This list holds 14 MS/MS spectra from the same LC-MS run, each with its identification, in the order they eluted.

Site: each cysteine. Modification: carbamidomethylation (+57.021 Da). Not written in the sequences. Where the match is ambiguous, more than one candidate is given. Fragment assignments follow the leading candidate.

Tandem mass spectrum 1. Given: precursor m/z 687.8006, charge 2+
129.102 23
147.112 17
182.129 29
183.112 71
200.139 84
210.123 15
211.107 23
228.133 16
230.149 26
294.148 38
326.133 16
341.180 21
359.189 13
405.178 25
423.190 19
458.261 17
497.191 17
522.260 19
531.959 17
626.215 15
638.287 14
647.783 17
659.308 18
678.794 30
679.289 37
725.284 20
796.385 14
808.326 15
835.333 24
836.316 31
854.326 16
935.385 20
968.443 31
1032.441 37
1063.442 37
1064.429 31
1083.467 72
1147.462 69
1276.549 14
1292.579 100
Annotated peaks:
y1 147.11
y2 294.15
y3 423.19
y4 522.26
y5 659.31
y9 1032.44
y10 1147.46
b2 228.13
y1-H2O 129.10
y2-CH4SO 230.15
y3-CH4SO 359.19
y3-H2O 405.18
y4-CH4SO 458.26
y9-CH4SO 968.44
y10-CH4SO 1083.47
b2-H2O 210.12
b2-NH3 211.11
b3-NH3 326.13
b5-H2O 497.19
b8-H2O 835.33
b8-NH3 836.32
b9-NH3 935.39
b10-H2O 1063.44
b10-NH3 1064.43
a2 200.14
precursor-H2O^2+ 678.79
precursor-NH3^2+ 679.29
Peptide candidates:
#1 QVDGDNSHVEM[Oxidation]K (0.99)

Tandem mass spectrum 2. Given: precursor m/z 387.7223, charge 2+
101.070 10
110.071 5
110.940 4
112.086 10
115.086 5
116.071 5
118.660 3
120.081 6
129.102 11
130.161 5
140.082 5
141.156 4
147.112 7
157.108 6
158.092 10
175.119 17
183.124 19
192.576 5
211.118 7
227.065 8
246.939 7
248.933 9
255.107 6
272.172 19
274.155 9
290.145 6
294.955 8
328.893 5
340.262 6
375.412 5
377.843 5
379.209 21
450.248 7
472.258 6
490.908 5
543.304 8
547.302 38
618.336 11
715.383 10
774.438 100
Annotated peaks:
y1 175.12
y4 450.25
y5 547.30
y5^2+ 274.16
y6 618.34
b4 472.26
b5 543.30
y1-H2O 157.11
y1-NH3 158.09
b2-NH3 211.12
precursor-NH3^2+ 379.21
precursor 774.44
imm. R-NH3 112.09
imm. F 120.08
Peptide candidates:
#1 RAPFAGR (0.99)

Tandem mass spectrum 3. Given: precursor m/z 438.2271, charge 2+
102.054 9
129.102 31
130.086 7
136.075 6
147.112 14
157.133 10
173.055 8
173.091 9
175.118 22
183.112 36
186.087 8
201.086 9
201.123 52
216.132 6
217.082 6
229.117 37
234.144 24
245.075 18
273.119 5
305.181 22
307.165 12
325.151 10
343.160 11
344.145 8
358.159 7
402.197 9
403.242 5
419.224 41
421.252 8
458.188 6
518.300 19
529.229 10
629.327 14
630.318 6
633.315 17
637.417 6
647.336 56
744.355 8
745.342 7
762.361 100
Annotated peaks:
y1 147.11
y2 234.14
y3 305.18
y4 419.22
y6 647.34
y7 762.36
b2 229.12
b3 358.16
y1-H2O 129.10
y1-NH3 130.09
y2-H2O 216.13
y4-NH3 402.20
y6-H2O 629.33
y7-H2O 744.36
a2 201.12
internal NA 186.09
internal DE-CO 217.08
internal DE 245.08
internal NAS 273.12
internal EVN-H2O 325.15
internal EVN 343.16
internal DEV 344.15
internal DEVN 458.19
imm. E 102.05
Peptide candidates:
#1 LDEVNASK (0.99)

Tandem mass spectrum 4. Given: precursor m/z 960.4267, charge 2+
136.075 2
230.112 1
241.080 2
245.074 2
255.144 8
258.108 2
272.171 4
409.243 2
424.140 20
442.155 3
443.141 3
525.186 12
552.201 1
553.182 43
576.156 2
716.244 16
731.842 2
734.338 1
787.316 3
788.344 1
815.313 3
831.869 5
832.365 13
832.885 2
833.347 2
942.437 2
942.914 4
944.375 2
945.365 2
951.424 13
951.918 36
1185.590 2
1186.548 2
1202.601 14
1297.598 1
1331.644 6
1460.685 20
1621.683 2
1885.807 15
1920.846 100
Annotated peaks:
y2 272.17
y10 1202.60
y11 1331.64
y12 1460.69
y14^2+ 831.87
b2 258.11
y2-NH3 255.14
y8-NH3 942.44
b2-NH3 241.08
b4-H2O 442.16
b4-NH3 443.14
a2 230.11
precursor-H2O^2+ 951.42
precursor-NH3^2+ 951.92
imm. Y 136.08
Peptide candidates:
#1 QESDEESRPQNANYPR (0.90)

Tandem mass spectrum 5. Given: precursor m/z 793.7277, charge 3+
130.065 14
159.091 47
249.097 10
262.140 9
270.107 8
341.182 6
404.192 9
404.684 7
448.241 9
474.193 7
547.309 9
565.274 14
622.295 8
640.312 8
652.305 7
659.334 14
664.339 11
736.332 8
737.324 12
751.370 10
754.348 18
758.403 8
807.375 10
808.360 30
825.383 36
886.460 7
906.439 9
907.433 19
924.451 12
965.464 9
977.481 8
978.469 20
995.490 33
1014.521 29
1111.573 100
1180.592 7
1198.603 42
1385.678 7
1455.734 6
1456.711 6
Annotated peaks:
y2 262.14
y4 448.24
y5 547.31
y10 1014.52
y11 1111.57
y12 1198.60
y14 1455.73
b7 754.35
b8 825.38
b9 924.45
b10 995.49
y12-H2O 1180.59
b2-NH3 249.10
b6-H2O 622.30
b7-H2O 736.33
b7-NH3 737.32
b8-H2O 807.38
b8-NH3 808.36
b8-H2O^2+ 404.19
b8-NH3^2+ 404.68
b9-H2O 906.44
b9-NH3 907.43
b10-H2O 977.48
b10-NH3 978.47
internal PSGSHV 565.27
imm. W 159.09
Peptide candidates:
#1 QHSSSINAVAWSPSGSHVVSVDK (0.99)

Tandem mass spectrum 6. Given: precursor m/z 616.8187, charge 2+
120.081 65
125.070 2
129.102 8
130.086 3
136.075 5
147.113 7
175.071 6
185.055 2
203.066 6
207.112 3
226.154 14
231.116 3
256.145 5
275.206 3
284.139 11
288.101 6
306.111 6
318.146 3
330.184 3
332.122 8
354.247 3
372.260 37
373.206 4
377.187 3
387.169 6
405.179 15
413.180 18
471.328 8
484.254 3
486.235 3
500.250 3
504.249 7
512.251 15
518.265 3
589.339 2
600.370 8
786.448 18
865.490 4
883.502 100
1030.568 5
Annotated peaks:
y1 147.11
y2 275.21
y3 372.26
y4 471.33
y5 600.37
y6 786.45
y7 883.50
y8 1030.57
b2 203.07
y1-H2O 129.10
y1-NH3 130.09
y3-H2O 354.25
y7-H2O 865.49
b2-H2O 185.06
b3-H2O 332.12
a2 175.07
internal PK 226.15
internal PW-CO 256.15
internal PW 284.14
internal PWE 413.18
internal PWEV 512.25
imm. F 120.08
Peptide candidates:
#1 DSFPWEVPKK (0.99)

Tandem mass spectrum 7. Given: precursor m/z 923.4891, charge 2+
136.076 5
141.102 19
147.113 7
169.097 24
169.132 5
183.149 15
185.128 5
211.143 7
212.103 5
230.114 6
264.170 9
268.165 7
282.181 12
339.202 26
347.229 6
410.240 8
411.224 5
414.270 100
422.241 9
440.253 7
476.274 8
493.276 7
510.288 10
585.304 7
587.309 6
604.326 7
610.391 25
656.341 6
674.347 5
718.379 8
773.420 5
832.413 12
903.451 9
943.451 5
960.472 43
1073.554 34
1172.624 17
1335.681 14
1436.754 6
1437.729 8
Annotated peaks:
y1 147.11
y3 347.23
y4 476.27
y5 604.33
y6 718.38
y7 832.41
y8 903.45
y9 960.47
y10 1073.55
y11 1172.62
y12 1335.68
y13 1436.75
b2 169.10
b3 282.18
b4 410.24
b6 674.35
b7 773.42
y5-NH3 587.31
y9-NH3 943.45
b3-H2O 264.17
b5-H2O 493.28
b6-H2O 656.34
a2 141.10
internal PI-CO 183.15
internal PI 211.14
internal QT-H2O 212.10
internal QT 230.11
internal PIQ 339.20
internal PIQT 440.25
imm. Y 136.08
Peptide candidates:
#1 APIQTYVLGANNQETVK (0.99)

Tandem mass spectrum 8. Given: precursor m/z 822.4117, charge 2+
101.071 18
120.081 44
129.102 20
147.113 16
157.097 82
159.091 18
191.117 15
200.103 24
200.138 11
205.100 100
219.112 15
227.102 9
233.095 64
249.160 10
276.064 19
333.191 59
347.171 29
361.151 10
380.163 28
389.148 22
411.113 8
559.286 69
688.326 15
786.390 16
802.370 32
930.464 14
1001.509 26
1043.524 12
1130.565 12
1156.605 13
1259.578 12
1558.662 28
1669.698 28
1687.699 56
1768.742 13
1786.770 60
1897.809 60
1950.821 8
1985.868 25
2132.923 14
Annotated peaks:
y1 147.11
y6 786.39
y8 1043.52
y9 1156.61
b2 276.06
b3 389.15
y1-H2O 129.10
a3 361.15
imm. F 120.08
Peptide candidates:
#1 CDIVIEKPTYFMK (0.90)

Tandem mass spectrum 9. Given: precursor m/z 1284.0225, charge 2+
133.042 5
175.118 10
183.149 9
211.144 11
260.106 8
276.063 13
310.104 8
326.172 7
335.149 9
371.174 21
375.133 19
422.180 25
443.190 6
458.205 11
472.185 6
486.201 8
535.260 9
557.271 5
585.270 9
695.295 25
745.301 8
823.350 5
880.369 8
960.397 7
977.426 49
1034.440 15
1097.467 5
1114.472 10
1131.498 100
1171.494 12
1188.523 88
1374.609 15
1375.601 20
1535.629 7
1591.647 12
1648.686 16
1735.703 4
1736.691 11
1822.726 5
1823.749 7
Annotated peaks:
y1 175.12
y2 335.15
y3 422.18
y4 535.26
y5 695.30
y6 823.35
y7 880.37
y8 977.43
y9 1034.44
y10 1131.50
y11 1188.52
y12 1374.61
y14 1591.65
y15 1648.69
y16 1735.70
y17 1822.73
b2 260.11
b3 375.13
b4 472.19
b5 585.27
b6 745.30
y8-NH3 960.40
y10-NH3 1114.47
y11-NH3 1171.49
a5 557.27
internal PL-CO 183.15
internal PL 211.14
internal CD 276.06
internal DPL 326.17
internal PLC 371.17
internal PLCS 458.21
internal CDPL 486.20
imm. C(cam) 133.04
y12 iso1 1375.60
Peptide candidates:
#1 VCDPLCSSGGCWGPGPGQCLSCR (0.99)

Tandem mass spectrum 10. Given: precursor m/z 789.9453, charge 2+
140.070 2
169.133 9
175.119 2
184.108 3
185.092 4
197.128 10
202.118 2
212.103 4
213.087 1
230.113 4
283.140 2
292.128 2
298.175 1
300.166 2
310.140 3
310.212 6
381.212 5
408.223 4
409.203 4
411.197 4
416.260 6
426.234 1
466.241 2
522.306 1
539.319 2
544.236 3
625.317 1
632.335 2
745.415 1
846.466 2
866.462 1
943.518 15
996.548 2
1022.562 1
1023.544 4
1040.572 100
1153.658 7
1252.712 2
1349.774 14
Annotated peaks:
y1 175.12
y3 416.26
y5 632.34
y6 745.42
y7 846.47
y8 943.52
y9 1040.57
y10 1153.66
y11 1252.71
y12 1349.77
b2 230.11
b4 426.23
b5 539.32
y9-H2O 1022.56
y9-NH3 1023.54
b2-H2O 212.10
b2-NH3 213.09
b3-NH3 310.14
b4-H2O 408.22
b4-NH3 409.20
a2 202.12
internal PV-CO 169.13
internal PV 197.13
internal TPV 298.18
internal PVL 310.21
internal PPTITD 625.32
Peptide candidates:
#1 QTPVLPPTITDQIR (0.99)

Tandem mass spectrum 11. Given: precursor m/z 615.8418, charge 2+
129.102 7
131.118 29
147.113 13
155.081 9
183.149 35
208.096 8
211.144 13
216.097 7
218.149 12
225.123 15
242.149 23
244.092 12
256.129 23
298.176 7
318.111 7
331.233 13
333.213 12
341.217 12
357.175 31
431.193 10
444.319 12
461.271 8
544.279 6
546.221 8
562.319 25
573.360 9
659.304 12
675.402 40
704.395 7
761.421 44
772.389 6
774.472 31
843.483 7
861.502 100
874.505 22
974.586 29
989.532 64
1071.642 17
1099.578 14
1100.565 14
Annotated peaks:
y1 147.11
y2 218.15
y3 331.23
y4 444.32
y5 573.36
y6 704.40
y7 761.42
y8 874.51
y9 989.53
b2 242.15
b3 357.18
y1-H2O 129.10
y10-H2O 1099.58
y10-NH3 1100.57
b2-NH3 225.12
internal GME 318.11
internal LGME 431.19
Peptide candidates:
#1 LQDLGMELLAK (0.99)

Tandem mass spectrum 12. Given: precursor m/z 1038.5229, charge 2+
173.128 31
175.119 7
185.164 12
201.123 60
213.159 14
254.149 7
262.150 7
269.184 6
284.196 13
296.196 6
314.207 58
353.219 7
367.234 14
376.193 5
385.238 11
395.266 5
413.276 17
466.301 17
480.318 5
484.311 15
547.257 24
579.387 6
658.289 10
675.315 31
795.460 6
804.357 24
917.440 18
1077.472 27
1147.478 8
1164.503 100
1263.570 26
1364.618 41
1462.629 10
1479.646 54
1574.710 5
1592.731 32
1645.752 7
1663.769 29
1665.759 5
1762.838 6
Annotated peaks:
y1 175.12
y2 262.15
y3 376.19
y5 547.26
y6 675.32
y7 804.36
y8 917.44
y9 1077.47
y10 1164.50
y11 1263.57
y12 1364.62
y13 1479.65
y14 1592.73
y15 1663.77
y16 1762.84
b2 201.12
b3 314.21
b4 413.28
b5 484.31
y6-NH3 658.29
y10-NH3 1147.48
y13-NH3 1462.63
y14-H2O 1574.71
y15-H2O 1645.75
b3-H2O 296.20
b4-H2O 395.27
b5-H2O 466.30
b6-H2O 579.39
b8-H2O 795.46
a2 173.13
internal VL-CO 185.16
internal VL 213.16
internal LVA 284.20
Peptide candidates:
#1 TVLVALDTVSCLEQGNNSR (0.99)

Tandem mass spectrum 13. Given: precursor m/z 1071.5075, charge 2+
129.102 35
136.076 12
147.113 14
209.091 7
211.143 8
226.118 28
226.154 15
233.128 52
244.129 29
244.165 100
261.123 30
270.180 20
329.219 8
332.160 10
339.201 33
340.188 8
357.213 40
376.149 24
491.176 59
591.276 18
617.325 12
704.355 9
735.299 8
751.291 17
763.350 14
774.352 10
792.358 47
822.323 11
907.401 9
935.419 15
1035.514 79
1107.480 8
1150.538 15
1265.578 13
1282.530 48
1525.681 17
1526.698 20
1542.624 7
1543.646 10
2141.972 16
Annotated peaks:
y1 147.11
y2 244.17
y5 591.28
y6 704.36
y9 1035.51
y10 1150.54
y11 1265.58
y13 1525.68
y13^2+ 763.35
b2 244.13
b3 357.21
b5 617.33
b9 1107.48
y1-H2O 129.10
y2-H2O 226.15
b2-H2O 226.12
b3-H2O 339.20
b3-NH3 340.19
a3 329.22
internal LP 211.14
internal PY-CO 233.13
internal PY 261.12
internal PFS 332.16
internal PYD 376.15
internal PYDD 491.18
internal PYDDPF 735.30
internal PYPYDD 751.29
imm. Y 136.08
Peptide candidates:
#1 DKLPYPYDDPFSLMTDPK (0.99)

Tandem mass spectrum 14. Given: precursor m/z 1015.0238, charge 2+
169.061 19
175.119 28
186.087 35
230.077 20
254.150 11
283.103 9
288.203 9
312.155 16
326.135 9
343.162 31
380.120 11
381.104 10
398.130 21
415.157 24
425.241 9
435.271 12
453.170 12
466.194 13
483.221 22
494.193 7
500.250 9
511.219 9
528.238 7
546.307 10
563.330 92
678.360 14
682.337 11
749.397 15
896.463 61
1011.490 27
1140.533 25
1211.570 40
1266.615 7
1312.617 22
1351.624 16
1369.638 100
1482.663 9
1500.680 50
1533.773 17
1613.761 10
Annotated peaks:
y1 175.12
y5 682.34
y11 1266.62
y14 1533.77
b3 312.16
b4 425.24
Peptide candidates:
#1 DPVLAPAVGADLLDYCLAR (0.90)

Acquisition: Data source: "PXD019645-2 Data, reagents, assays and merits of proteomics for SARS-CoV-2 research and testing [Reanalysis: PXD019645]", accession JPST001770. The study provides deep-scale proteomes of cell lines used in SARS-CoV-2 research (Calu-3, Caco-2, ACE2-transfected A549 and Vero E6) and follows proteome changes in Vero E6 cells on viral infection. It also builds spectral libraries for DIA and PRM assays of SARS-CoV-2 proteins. Cell line proteomes, deep-scale with peptide fractionation; LC-MS/MS on an Orbitrap Fusion Lumos; reanalysed with MaxQuant. Protease: trypsin. Measurements were performed with Orbitrap Fusion Lumos as the instrument.